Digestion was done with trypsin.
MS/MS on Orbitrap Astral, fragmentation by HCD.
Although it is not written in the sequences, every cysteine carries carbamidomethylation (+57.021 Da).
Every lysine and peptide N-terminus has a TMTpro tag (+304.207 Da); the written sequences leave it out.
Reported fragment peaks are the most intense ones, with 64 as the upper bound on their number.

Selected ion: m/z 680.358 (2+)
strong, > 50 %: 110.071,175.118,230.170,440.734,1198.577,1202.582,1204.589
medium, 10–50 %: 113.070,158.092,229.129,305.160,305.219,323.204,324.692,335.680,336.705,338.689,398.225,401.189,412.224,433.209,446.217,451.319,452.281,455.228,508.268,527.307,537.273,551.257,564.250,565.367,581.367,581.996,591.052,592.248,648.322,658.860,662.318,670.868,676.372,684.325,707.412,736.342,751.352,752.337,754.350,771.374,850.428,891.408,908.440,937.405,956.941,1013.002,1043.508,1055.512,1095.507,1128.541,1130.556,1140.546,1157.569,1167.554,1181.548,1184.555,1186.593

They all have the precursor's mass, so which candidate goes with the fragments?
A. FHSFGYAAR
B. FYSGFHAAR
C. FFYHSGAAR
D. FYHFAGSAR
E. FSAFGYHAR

A
Match counts for b and y ions: 8 for A, 4 for B, 4 for C, 3 for D and 3 for E.

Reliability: secure
Peaks accounted for: {"imm. H": 110.071, "y1-17": 158.092, "y1": 175.118, "y2-17": 229.129, "b4^2+": 412.224, "b5^2+": 440.734, "b1": 452.281, "y5": 537.273, "b3": 676.372, "y7-17": 754.350, "y7": 771.374, "y8-17": 891.408, "y8": 908.440}